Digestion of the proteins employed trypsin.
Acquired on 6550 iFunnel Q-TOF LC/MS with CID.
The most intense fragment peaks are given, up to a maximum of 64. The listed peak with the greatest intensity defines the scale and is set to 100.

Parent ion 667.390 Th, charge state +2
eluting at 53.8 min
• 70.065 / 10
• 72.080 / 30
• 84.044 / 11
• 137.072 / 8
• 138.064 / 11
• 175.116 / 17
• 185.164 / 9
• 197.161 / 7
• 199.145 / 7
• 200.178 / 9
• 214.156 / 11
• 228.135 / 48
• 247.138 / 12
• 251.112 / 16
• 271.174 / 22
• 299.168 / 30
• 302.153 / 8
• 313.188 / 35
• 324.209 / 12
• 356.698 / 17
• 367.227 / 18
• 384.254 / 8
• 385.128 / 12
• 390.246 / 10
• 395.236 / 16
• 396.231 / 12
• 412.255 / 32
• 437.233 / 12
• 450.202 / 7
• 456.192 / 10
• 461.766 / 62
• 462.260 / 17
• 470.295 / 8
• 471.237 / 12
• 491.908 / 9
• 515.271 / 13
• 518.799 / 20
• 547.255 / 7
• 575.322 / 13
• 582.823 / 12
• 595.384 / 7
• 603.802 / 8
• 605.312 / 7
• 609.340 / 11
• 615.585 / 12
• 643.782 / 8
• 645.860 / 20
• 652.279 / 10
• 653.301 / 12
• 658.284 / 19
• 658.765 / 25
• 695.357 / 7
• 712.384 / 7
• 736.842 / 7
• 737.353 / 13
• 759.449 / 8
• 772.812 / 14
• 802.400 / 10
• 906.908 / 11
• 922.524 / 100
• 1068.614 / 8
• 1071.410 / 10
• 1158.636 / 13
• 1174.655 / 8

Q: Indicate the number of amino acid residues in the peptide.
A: It contains 13 residues.

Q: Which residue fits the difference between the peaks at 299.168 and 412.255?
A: The gap comes to 113.087. The residue that fits is leucine or isoleucine (L/I), residue mass 113.084.

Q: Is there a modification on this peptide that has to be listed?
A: None.

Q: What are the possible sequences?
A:
#1 VAGAIPIHPGFVR - confident

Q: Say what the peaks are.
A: 70.065: imm P, 72.080: imm V, 175.116: y1, 228.135: b3, 271.174: a4, 299.168: b4, 313.188: int. AGAI, 356.698: y6^2, 412.255: b5, 461.766: y8^2, 575.322: y5, 609.340: y12-NH3^2, 695.357: y6-NH3, 712.384: y6, 759.449: b8, 922.524: y8

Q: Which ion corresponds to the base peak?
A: The peak at m/z 922.524 is y8: the last 8 residues (PIHPGFVR), charge 1+.

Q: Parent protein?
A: Putative carboxylesterase 6 (L484_002486, W9RTE1, Morus notabilis), residues 193 to 205.

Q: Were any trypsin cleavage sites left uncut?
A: None.

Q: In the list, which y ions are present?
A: y1, y5, y6 and y8.